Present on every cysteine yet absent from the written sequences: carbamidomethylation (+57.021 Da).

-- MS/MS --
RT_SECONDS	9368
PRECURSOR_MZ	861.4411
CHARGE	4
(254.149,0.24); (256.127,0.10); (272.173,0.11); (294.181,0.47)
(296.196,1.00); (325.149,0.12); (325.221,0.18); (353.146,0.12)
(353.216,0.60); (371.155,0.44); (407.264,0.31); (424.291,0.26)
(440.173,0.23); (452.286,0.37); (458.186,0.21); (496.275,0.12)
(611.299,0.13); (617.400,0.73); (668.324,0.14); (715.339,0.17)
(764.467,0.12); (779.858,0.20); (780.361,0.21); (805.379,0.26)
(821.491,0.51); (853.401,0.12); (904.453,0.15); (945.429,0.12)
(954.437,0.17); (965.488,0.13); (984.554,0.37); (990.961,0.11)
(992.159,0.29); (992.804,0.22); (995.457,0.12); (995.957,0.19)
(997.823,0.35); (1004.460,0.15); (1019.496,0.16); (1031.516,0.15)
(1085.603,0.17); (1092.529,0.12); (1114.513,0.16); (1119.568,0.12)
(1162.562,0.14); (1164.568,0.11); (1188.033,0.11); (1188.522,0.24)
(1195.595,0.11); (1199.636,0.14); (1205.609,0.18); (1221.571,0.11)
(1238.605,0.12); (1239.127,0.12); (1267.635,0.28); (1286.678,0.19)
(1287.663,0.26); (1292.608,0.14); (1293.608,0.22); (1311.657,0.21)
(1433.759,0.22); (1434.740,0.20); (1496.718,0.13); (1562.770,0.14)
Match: GVPVVPGTDSPISSLHEAHEFSNTYGFPIIFK, 99%
Modified residues: none
Monoisotopic mass: 3441.7245 Da
Error: +3.1 ppm
Backbone bonds with an ion: 16 of 31
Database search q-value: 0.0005
Taxon: Mus musculus
Observed mass: 3441.735 Da
Cleavage: one end was not made by the enzyme
Order not shown by the fragments: G1-P3, P6-S10, P11-I12, S13-H19, P28-I29, F31-K32
Fragment matches: y2 +FK (294.181) | y3 +I (407.264) | y5 +PI (617.400) | y6 +F (764.467) | y7 +G (821.491) | y8 +Y (984.554) | y9 +T (1085.603) | y10 +N (1199.636) | y11 +S (1286.678) | y12 +F (1433.759) | y13 +E (1562.770) | y20 2+ (1162.562) | y22 2+ +PI (1267.635) | y27 3+ (997.823) | b3 +GVP (254.149) | b4 +V (353.216) | b5 +V (452.286) | b24-NH3 2+ (1221.571) | a4 (325.221) | a5 (424.291) | int(PGT) (256.127) | int(VPV) (296.196) | int(PGTD) (371.155) | int(PGTDS) (458.186)

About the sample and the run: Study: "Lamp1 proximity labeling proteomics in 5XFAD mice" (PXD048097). Origin (species): Mus musculus. Proteolysis was carried out with trypsin. Data were collected with HCD fragmentation on Q Exactive.